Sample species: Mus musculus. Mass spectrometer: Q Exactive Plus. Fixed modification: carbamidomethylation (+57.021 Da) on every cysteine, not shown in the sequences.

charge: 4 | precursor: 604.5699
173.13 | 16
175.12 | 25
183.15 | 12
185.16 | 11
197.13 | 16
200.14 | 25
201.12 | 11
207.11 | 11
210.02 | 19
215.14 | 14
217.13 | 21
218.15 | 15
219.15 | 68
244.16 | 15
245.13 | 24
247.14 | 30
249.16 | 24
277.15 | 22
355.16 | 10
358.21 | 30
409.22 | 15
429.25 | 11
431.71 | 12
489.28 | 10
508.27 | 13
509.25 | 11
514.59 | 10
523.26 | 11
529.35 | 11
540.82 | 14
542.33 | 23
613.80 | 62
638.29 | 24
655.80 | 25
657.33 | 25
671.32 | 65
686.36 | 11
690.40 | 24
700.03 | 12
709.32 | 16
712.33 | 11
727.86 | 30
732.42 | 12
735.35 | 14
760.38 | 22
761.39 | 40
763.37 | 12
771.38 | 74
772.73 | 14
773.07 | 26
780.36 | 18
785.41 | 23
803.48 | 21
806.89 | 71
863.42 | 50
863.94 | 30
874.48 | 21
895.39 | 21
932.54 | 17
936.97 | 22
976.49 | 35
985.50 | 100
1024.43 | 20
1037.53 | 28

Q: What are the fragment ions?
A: {"y2 +AK": 218.15, "y7": 761.39, "y11 2+": 613.80, "y12 2+ +D": 671.32, "y13 2+ +L": 727.86, "y14 2+ +S": 771.38, "y14 3+": 514.59, "y15 2+ +A": 806.89, "y17 2+ +FL": 936.97, "y18 2+ +P": 985.50, "y18 3+": 657.33, "y19 3+ +K": 700.03, "y21 3+ +FA": 772.73, "b2 +VF": 247.14, "b6": 690.40, "b7 +L": 803.48, "y2-H2O": 200.14, "y2-NH3": 201.12, "y18-H2O 2+": 976.49, "b4-NH3": 429.25, "a2": 219.15, "int. PF-CO": 217.13, "int. PF": 245.13, "int. PFL": 358.21, "y21 3+ iso1": 773.07}

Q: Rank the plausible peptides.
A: VFAKPFLASLDGHRDGVNCLAK
Assignment confidence: firm, 99%

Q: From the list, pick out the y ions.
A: y2, y7, y11, y12, y13, y14, y15, y17, y18, y19 and y21.

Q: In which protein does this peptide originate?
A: DDB1- and CUL4-associated factor 13 (Dcaf13, Q6PAC3), residues 53 to 74.

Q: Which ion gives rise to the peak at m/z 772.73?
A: You are looking at y21 3+ at m/z 772.73, which corresponds to the last 21 residues (FAKPFLASLDGHRDGVNCLAK), charge 3+.